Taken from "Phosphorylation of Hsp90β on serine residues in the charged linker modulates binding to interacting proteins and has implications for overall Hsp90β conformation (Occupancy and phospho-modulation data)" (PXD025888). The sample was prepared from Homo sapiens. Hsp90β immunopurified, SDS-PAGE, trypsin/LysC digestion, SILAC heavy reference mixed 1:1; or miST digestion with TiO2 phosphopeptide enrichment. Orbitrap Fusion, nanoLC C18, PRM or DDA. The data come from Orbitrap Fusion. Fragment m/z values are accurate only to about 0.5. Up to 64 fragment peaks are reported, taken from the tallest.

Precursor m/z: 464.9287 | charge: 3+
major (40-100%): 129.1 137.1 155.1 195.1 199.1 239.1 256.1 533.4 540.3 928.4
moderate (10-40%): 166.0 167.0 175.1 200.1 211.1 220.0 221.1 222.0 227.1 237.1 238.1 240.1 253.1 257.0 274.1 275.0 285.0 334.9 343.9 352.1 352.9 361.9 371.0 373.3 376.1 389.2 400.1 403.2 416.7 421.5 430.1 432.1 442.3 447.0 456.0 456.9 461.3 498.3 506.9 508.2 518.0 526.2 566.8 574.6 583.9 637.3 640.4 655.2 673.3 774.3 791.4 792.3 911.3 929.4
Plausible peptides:
  LLTHHK(+8.01)DHFTK(+8.01), probability 99%
Chemical formula: C51[13C]12H97N15[15N]4O16 | Mass error: -0.1 ppm | Intensity explained: 41% | Bond coverage: 10 of 10 | Protein match: T-complex protein 1 subunit beta (CCT2, P78371) | Position in protein: 171-181
Peak identities: y1-18 = 137.1, y1 = 155.1, a2 = 199.1, b2 = 227.1, y2-17 = 239.1, y2 = 256.1, y3 = 403.2, y8^2 = 533.4, y4 = 540.3, y9^2 = 583.9, y10^2 = 640.4, y5 = 655.2, y6 = 791.4, y7 = 928.4, y7 isotope = 929.4